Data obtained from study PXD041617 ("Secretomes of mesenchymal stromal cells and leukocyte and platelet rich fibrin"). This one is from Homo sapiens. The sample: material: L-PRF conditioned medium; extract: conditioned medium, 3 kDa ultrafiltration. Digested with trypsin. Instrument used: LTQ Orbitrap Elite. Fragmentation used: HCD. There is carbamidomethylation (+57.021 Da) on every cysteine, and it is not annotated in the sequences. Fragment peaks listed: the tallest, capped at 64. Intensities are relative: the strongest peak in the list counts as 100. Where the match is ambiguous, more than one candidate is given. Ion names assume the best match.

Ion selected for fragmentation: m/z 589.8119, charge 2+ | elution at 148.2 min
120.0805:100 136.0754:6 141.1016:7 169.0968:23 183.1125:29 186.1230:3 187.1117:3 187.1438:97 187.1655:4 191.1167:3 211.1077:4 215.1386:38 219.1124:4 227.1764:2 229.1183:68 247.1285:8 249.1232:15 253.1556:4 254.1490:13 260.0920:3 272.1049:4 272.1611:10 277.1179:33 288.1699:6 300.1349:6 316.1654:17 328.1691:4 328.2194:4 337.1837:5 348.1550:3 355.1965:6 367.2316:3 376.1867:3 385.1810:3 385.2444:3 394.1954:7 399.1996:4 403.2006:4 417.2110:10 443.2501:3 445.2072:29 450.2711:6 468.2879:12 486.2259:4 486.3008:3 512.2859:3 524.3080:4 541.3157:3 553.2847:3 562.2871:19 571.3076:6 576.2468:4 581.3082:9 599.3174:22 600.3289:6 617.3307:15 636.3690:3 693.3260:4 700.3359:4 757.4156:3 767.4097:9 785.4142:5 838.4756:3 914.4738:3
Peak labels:
120.0805,imm. F
141.1016,internal PA-CO
169.0968,internal PA
187.1438,a2
191.1167,internal AF-CO
215.1386,b2
219.1124,internal AF
227.1764,internal IL
229.1183,y2-H2O
247.1285,y2
249.1232,internal FE-CO
254.1490,internal LGT-H2O
272.1611,internal LGT
277.1179,internal FE
300.1349,internal MPA
316.1654,internal PAF
328.2194,b3
348.1550,internal AFE
367.2316,b4-H2O
376.1867,y3-H2O
385.2444,b4
394.1954,y3
403.2006,internal LGTM
445.2072,internal PAFE
562.2871,y5
599.3174,b6-H2O
617.3307,b6
693.3260,y6
767.4097,b8-H2O
785.4142,b8
914.4738,b9-H2O
Candidate: TILGTMPAFEV
Conf.: 99%
Next best: -
Modifications: none; Calculated monoisotopic mass: 1177.6053 Da; Precursor mass error: +3.3 ppm; Intensity explained: 77%; Bonds covered: 7 of 10; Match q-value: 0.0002; Protein: Apolipoprotein B-100 (APOB, P04114); Residues: 2592-2602; Species: Homo sapiens; Precursor neutral mass: 1177.609 Da; Peptide ends: one end was not made by the enzyme; Order not shown by the fragments: T1-I2, P7-A8, E10-V11